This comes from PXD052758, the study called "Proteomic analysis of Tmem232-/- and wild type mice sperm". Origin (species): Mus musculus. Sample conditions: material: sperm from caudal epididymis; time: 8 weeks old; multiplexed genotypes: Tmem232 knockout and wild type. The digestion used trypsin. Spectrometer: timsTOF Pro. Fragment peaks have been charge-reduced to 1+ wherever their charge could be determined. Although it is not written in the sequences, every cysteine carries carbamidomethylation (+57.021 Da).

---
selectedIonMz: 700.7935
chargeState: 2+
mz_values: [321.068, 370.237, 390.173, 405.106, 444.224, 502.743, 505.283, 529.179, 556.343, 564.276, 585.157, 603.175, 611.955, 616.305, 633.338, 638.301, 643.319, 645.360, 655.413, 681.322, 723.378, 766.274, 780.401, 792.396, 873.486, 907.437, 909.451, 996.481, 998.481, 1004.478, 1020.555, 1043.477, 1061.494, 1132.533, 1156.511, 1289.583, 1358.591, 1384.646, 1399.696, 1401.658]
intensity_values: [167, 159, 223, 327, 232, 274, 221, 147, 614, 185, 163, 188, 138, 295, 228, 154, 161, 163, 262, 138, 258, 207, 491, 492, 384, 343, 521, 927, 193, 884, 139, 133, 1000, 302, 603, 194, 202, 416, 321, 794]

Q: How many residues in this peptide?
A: It contains 11 residues.

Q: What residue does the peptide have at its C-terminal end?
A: Residue: lysine (K).

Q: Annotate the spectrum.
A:
| m/z | ion |
|---|---|
| 505.283 | y4 |
| 633.338 | y5 +Q |
| 780.401 | y6 +F |
| 909.451 | y7 +E |
| 996.481 | y8 +S |
| 1156.511 | y9 +C |
| 405.106 | b3 +DEC |
| 616.305 | y5-NH3 |
| 603.175 | b5-H2O |

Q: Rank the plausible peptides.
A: DECSEFQNLMK
Posterior probability: 99%

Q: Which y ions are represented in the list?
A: y4, y5, y6, y7, y8 and y9.

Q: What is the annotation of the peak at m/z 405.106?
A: At m/z 405.106 the ion is b3, which denotes the first 3 residues (DEC), charge 1+.

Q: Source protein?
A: Serine peptidase inhibitor, Kazal type 5 (Spink5, Q148R4), residues 864 to 874.

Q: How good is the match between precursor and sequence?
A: The error is -1.7 ppm, given a calculated m/z of 700.7947.